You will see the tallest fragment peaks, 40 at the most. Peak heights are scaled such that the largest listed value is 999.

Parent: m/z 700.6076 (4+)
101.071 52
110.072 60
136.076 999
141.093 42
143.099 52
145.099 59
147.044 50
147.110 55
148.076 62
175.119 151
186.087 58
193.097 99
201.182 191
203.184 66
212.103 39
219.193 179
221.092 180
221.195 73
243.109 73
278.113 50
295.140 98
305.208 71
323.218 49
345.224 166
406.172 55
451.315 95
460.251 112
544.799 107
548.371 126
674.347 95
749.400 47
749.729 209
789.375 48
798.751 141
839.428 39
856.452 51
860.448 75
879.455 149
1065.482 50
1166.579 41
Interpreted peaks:
y1+ +R	175.12
y3+ +VA	345.22
y4+ +D	460.25
y6+ +VD	674.35
y7+ +D	789.38
y9+ +FE	1065.48
y10++ +K(itraq8)	749.40
y17+++	749.73
y18+++ +F	798.75
y20+++ +GQ	860.45
y21+++ +G	879.46
b2+ +YG	221.09
b3+ +G	278.11
b4+ +Q	406.17
a2+	193.10
GQ internal	186.09
GGQ internal	243.11
immonium Q	101.07
immonium Y	136.08
Best match: YGGQFPARPDNVK(itraq8)FEDVDDVAR (almost certain, 99%)
Molecular formula: C117[13C]7H187N34[15N]O39 | Mass error: +2.9 ppm | Matched intensity: 64% | Backbone bonds with an ion: 12 of 21 | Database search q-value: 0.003 | Order not fixed by the main ion series: P6-V12, F14-E15, V17-D18, V20-A21

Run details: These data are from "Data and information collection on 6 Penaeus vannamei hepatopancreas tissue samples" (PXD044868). The sample comes from Penaeus vannamei. Experimental condition: material: hepatopancreas; treatment: white spot syndrome virus infection; time: 12 h post infection. enzyme=trypsin. Mass spectrometer used: Q Exactive HF.